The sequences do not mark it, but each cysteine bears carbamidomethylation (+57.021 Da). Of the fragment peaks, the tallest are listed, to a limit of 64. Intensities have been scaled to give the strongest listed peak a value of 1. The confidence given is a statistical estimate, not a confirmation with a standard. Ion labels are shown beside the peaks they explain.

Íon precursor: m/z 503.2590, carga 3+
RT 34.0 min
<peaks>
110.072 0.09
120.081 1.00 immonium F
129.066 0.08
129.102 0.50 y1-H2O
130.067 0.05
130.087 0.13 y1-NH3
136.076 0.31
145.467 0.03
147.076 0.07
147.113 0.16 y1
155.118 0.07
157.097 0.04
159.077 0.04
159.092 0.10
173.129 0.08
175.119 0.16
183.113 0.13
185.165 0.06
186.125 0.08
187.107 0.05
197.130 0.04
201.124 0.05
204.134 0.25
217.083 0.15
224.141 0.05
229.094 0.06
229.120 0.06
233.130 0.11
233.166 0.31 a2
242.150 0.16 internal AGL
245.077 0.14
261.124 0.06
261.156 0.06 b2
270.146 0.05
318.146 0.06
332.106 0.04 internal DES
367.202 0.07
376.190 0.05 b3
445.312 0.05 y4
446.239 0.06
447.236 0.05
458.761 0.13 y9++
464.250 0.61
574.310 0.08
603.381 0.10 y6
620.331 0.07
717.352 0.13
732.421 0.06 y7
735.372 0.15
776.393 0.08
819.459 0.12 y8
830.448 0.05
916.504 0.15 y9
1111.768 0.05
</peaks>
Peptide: FLDESPSESAGLKK (confidence 0.99)
Modifications: none
Elemental formula: C66H106N16O24
Theoretical neutral mass: 1506.7566 Da
Error: -0.9 ppm
Bond coverage: 8 of 13
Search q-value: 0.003
Taxon: Homo sapiens
Measured neutral mass: 1506.755 Da
Order not fixed by the main ion series: F1-L2, E4-S5, S9-A10, G11-K13

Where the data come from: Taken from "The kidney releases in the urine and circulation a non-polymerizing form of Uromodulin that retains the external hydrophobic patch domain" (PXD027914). Sampled organism(s): Homo sapiens. Recorded for this sample: material: urine; method: Orbitrap Exploris 480, FAIMS 3 compensation voltages, 180 min gradient. Peptides were produced with trypsin as the protease. Fragmentation was done with HCD.